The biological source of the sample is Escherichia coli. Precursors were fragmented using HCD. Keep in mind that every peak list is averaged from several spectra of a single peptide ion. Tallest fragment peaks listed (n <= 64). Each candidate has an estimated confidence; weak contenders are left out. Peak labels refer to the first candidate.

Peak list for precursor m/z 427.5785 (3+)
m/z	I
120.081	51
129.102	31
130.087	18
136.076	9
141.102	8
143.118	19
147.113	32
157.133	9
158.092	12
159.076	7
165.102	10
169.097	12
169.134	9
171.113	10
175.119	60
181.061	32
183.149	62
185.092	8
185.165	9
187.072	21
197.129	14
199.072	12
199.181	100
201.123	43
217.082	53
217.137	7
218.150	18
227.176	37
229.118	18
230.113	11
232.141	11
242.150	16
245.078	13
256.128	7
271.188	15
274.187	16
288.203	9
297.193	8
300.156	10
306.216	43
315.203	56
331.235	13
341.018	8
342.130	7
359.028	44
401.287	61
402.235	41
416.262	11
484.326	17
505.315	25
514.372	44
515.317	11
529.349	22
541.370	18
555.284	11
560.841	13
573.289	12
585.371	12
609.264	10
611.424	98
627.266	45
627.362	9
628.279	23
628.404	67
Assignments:
y1: 147.113
y2: 218.150
y3: 331.235
y5: 541.370
y5++: 271.188
b5: 627.266
y1-H2O: 129.102
y1-NH3: 130.087
y2-NH3: 201.123
b5-H2O: 609.264
b5 isotope: 628.279
Ranking:
* ERPEDIPLLAK (fairly high)
Theoretical neutral mass: 1279.7136 Da
Matched intensity: 17%
Bond coverage: 5 of 10
Protein: Formate hydrogenlyase transcriptional activator FhlA (fhlA, P19323)
Order taken from the database: E1-D5, P7-L8